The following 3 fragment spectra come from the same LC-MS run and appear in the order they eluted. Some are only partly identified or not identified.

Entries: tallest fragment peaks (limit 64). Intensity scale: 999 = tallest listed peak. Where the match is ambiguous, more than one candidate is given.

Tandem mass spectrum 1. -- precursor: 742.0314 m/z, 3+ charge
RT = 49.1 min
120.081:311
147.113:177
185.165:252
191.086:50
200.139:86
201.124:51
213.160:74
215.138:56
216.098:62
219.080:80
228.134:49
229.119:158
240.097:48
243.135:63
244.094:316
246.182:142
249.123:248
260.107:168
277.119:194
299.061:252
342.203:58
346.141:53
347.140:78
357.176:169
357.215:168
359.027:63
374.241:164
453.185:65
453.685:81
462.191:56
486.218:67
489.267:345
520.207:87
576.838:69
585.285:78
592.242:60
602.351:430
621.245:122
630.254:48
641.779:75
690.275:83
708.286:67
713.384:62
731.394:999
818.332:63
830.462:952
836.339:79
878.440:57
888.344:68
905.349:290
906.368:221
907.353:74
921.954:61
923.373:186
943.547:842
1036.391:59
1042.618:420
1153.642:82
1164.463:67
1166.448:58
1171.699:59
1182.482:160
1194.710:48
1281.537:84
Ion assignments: 147.113: y1 +K, 246.182: y2 +V, 374.241: y3 +Q, 489.267: y4 +D, 602.351: y5 +I, 731.394: y6 +E, 830.462: y7 +V, 943.547: y8 +L, 1042.618: y9 +V, 277.119: b2 +FE, 520.207: b4 +QD, 621.245: b5 +T, 708.286: b6 +S, 836.339: b7 +Q, 923.373: b8 +S, 1182.482: b10 +MQ, 1281.537: b11 +V, 357.215: y3-NH3, 713.384: y6-H2O, 1153.642: y10-NH3, 576.838: y10-H2O^2+, 690.275: b6-H2O, 818.332: b7-H2O, 1036.391: b9-H2O, 1164.463: b10-H2O, 249.123: a2, 185.165: internal VL-CO, 191.086: internal SM-CO, 200.139: internal QV-CO, 201.124: internal VE-CO, 213.160: internal VL, 215.138: internal EI-CO, 216.098: internal SQ, 219.080: internal SM, 228.134: internal QV, 229.119: internal VE, 243.135: internal EI, 244.094: internal QD, 260.107: internal MQ, 342.203: internal LVE, 347.140: internal QSM, 357.176: internal IDQ, 486.218: internal EIDQ, 120.081: imm(F)
ID: FEQDTSQSMQVLVEIDQVK
ID confidence: 99%
Not ruled out: none close
Matched intensity: 82%
From protein: Conserved oligomeric Golgi complex subunit 7 (COG7, P83436)

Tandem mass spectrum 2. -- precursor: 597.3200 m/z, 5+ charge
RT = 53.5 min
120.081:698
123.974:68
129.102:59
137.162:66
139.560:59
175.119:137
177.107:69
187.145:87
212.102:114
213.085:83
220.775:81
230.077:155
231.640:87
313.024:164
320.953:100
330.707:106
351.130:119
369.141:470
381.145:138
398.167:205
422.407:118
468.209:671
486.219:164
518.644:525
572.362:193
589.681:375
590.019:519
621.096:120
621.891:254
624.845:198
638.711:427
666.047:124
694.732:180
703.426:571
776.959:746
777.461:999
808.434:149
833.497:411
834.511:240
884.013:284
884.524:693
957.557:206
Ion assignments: 175.119: y1 +R, 572.362: y10^2+, 621.891: y11^2+ +V, 703.426: y12^2+ +Y, 776.959: y13^2+ +F, 833.497: y14^2+ +L, 884.013: y15^2+ +T, 589.681: y15^3+, 957.557: y16^2+ +F, 638.711: y16^3+, 213.085: b2 +DP, 486.219: b5 +SSV, 369.141: b4-H2O, 468.209: b5-H2O, 212.102: internal PN, 230.077: internal DN, 398.167: internal PNAD, 120.081: imm(F), 590.019: y15^3+ isotope, 777.461: y13^2+ isotope
ID: DPSSVPNADNAFTLFYVKFRAAAPKVR with an M+1 precursor
ID confidence: 90%
Not ruled out: none close
Matched intensity: 68%
From protein: Conserved oligomeric Golgi complex subunit 3 (COG3, Q96JB2)

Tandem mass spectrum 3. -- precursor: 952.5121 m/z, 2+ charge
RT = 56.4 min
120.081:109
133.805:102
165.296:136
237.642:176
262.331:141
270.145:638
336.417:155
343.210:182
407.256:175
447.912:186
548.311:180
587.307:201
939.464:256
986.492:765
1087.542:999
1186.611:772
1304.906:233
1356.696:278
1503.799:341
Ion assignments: 343.210: y3 +APR, 986.492: y9, 1087.542: y10 +T, 1186.611: y11 +V, 1503.799: y14 +FGL, 548.311: b5, 270.145: b3-H2O, 120.081: imm(F)
ID: TSVLFGLVTGTEN[+0.9840]QLAPR
ID confidence: 60%
Not ruled out: TSVLFGLVTGTENQ[+0.9840]LAPR, probability 30%
From protein: Conserved oligomeric Golgi complex subunit 1 (COG1, Q8WTW3)

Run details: Sample origin: Homo sapiens. Digest: trypsin. The fragmentation method was HCD.